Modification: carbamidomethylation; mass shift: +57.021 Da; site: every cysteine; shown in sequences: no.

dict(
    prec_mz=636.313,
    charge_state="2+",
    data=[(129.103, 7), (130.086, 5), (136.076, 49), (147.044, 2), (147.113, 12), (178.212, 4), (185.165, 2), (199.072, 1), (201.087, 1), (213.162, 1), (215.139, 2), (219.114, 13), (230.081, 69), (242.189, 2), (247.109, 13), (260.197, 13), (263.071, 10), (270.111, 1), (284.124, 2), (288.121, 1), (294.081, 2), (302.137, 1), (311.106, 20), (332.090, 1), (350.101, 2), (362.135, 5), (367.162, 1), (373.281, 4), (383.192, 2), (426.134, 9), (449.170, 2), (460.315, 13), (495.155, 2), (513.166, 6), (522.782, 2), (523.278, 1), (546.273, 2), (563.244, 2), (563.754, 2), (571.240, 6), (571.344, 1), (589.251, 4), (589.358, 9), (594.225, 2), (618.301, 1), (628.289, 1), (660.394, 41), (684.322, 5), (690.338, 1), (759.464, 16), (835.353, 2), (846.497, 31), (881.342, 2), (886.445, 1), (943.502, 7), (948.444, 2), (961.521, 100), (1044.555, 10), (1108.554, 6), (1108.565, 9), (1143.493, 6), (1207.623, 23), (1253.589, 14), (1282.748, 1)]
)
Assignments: 147.113 [y1 +K]; 260.197 [y2 +L]; 373.281 [y3 +I]; 460.315 [y4 +S]; 589.358 [y5 +E]; 660.394 [y6 +A]; 759.464 [y7 +V]; 846.497 [y8 +S]; 961.521 [y9 +D]; 1108.554 [y10 +M[Oxidation]]; 311.106 [b2 +YM[Oxidation]]; 426.134 [b3 +D]; 513.166 [b4 +S]; 129.103 [y1-H2O]; 130.086 [y1-NH3]; 242.189 [y2-H2O]; 571.344 [y5-H2O]; 943.502 [y9-H2O]; 1044.555 [y10-CH4SO]; 546.273 [y10-NH3²⁺]; 247.109 [b2-CH4SO]; 362.135 [b3-CH4SO]; 449.170 [b4-CH4SO]; 495.155 [b4-H2O]; 594.225 [b5-H2O]; 835.353 [b8-CH4SO]; 881.342 [b8-H2O]; 201.087 [internal AE]; 263.071 [internal M[Oxidation]D]; 270.111 [internal AES-H2O]; 284.124 [internal DSV-H2O]; 288.121 [internal AES]; 302.137 [internal DSV]; 332.090 [internal M[Oxidation]DS-H2O]; 350.101 [internal M[Oxidation]DS]; 136.076 [immonium Y]
Assignment: YM[Oxidation]DSVAESILK, probability 99%
Mods: oxidation on M2; Elemental formula: C55H90N12O20S; Share of listed intensity explained: 69%; Cleavages seen: 10 of 10; Protein: Gem-associated protein 5-like (LOC113507272, A0A7E5WYK4); Protein positions: 1144-1154; Species: Trichoplusia ni; Measured neutral mass: 1270.611 Da; Residues whose order the peaks leave open: none

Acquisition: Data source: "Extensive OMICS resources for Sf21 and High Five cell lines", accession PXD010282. The study's record names Spodoptera frugiperda and Trichoplusia ni. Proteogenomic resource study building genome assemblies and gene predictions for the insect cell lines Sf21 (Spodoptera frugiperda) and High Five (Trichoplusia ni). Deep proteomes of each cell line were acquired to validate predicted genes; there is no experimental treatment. Experimental condition: strain: High Five; material: cells; extract: tryptic peptides, high pH reversed-phase prefractionated; method: MaxQuant Andromeda peak list, HCD FTMS. Digestion protease: trypsin. Charge deconvolution was applied to those fragments whose charge was readable.